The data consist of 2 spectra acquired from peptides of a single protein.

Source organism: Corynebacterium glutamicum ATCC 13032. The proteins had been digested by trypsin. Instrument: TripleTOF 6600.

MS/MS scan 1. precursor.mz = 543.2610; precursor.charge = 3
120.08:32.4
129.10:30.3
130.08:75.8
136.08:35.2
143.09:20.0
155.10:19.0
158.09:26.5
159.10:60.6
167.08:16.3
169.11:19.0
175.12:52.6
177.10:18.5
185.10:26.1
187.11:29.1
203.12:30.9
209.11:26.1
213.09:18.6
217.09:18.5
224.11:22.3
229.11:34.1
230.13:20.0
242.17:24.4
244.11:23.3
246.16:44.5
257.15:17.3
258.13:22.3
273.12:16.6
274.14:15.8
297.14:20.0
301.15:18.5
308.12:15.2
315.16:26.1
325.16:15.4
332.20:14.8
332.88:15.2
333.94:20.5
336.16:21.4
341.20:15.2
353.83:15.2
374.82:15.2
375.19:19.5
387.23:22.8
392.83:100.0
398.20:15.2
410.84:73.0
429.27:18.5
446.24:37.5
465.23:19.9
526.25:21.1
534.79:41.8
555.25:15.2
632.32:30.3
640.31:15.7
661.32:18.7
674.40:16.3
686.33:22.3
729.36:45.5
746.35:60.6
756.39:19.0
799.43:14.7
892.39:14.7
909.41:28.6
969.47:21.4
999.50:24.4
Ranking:
1. TTASSSALYNWAEAR (0.99)
Peak assignments: 175.12 (y1+ +R), 246.16 (y2+ +A), 375.19 (y3+ +E), 446.24 (y4+ +A), 632.32 (y5+ +W), 746.35 (y6+ +N), 909.41 (y7+ +Y), 274.14 (b3+ +TTA), 158.09 (y1-NH3+), 892.39 (y7-NH3+), 136.08 (imm Y)

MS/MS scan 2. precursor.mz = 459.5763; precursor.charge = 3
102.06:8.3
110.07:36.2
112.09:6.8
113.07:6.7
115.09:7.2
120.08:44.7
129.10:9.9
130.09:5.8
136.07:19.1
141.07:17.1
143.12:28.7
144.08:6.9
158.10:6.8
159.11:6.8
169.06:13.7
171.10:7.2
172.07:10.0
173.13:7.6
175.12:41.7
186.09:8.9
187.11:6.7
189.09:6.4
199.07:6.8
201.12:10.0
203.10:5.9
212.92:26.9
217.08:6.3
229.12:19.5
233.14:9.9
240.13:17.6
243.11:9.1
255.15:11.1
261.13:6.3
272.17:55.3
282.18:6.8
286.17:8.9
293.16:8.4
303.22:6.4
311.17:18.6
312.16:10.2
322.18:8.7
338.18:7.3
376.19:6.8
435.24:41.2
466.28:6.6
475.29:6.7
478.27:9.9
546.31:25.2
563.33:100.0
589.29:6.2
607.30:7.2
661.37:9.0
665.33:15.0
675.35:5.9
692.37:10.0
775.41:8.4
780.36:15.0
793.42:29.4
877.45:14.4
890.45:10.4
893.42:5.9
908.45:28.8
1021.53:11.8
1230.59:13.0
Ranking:
1. ANGILDTEPYRK (0.99)
Peak assignments: 466.28 (y3+ +YRK), 563.33 (y4+ +P), 692.37 (y5+ +E), 793.42 (y6+ +T), 908.45 (y7+ +D), 1021.53 (y8+ +L), 186.09 (b2+ +AN), 775.41 (y6-H2O+), 169.06 (b2-NH3+), 338.18 (b4-H2O+), 607.30 (b11-NH3++), 158.10 (a2+), 102.06 (imm E), 112.09 (imm R-NH3), 136.07 (imm Y)

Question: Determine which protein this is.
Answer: Phosphoserine aminotransferase (serC, A4QCG9).

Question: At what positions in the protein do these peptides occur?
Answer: TTASSSALYNWAEAR (277-291), ANGILDTEPYRK (328-339).

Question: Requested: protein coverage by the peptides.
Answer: The sequence coverage is 27 of 376 residues, equal to 7%.